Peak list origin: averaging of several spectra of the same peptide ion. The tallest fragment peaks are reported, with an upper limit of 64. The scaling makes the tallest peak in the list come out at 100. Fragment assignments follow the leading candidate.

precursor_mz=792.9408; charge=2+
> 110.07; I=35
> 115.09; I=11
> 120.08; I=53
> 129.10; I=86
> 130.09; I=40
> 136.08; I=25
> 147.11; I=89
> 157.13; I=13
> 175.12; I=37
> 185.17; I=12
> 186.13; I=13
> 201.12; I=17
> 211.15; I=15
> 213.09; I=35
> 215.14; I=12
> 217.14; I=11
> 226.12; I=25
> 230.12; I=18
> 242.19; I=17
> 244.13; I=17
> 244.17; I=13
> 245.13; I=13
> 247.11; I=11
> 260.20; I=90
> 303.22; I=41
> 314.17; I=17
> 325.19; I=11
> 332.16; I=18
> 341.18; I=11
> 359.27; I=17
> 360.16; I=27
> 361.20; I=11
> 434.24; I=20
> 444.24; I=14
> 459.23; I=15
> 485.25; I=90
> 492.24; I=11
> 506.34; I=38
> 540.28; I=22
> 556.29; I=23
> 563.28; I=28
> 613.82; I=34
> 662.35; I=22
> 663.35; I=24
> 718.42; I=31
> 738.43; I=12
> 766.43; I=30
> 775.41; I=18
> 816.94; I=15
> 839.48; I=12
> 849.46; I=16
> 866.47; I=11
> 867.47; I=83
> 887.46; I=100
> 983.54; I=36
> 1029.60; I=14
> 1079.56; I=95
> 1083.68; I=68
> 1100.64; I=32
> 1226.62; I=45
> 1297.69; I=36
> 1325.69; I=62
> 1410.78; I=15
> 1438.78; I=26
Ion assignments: 1079.56: b(11), 260.20: y(2), 485.25: b(5), 147.11: y(1), 129.10: y(1)-H2O, 867.47: b(9), 1325.69: b(13), 120.08: imm. F, 1226.62: b(12), 130.09: y(1)-NH3, 506.34: y(4), 1297.69: a(13), 213.09: internal PD, 613.82: b(12)^2+, 1100.64: y(10), 718.42: y(6), 766.43: b(8), 360.16: internal PDF, 1438.78: b(14), 663.35: b(13)^2+, 556.29: b(6), 540.28: b(11)^2+, 434.24: b(9)^2+, 242.19: y(2)-H2O, 359.27: y(3), 849.46: b(9)-H2O, 211.15: internal PI, 1410.78: a(14), 459.23: internal PDFV, 1029.60: y(9), 215.14: internal IT, 839.48: a(9), 738.43: a(8)
Sequence: GRVGDAPITPDFVLK
Probability: 0.99
PTMs: none
Elemental formula: C72H117N19O21
Calculated monoisotopic mass: 1583.8671 Da
Share of listed intensity explained: 64%
Bond coverage: 8 of 14
Source protein: Phosphoglucosamine mutase (glmM, P31120)
Location: 14-28

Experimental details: This sample is of Escherichia coli origin. For these spectra the fragmentation method was HCD.